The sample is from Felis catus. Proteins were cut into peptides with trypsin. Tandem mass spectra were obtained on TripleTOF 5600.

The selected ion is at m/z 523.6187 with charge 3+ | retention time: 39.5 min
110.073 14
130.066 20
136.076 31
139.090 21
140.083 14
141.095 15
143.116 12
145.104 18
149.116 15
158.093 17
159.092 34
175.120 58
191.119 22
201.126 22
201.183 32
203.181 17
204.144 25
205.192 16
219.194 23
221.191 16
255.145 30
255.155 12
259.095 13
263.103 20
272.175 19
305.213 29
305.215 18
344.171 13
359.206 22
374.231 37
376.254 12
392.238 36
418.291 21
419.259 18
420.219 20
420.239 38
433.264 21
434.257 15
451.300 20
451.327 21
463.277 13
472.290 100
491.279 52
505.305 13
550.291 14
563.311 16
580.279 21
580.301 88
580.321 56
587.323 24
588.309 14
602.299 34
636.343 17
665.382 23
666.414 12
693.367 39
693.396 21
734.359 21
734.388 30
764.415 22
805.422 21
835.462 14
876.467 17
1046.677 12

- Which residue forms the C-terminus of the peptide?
  R, that is, arginine.

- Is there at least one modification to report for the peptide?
  Yes; an iTRAQ 8-plex tag on the N-terminus.

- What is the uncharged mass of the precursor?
  The m/z less the proton mass (1.00728), all multiplied by 3, is 1567.834 Da.

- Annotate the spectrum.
  y1-NH3 at 158.093, y1 at 175.120, y2-NH3 at 255.145, y2 at 272.175, intact tag at 305.215, y3 at 359.206, b1 at 392.238, y4 at 472.290, b3 at 580.301, y5 at 587.323, b4 at 693.396, y6 at 734.388, b5 at 764.415, y7 at 805.422, b6 at 835.462, y8 at 876.467

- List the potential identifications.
  (+304.21)-SMGLAAFDLSPR
Confidence in the match: high, 99%
Other contenders: none in contention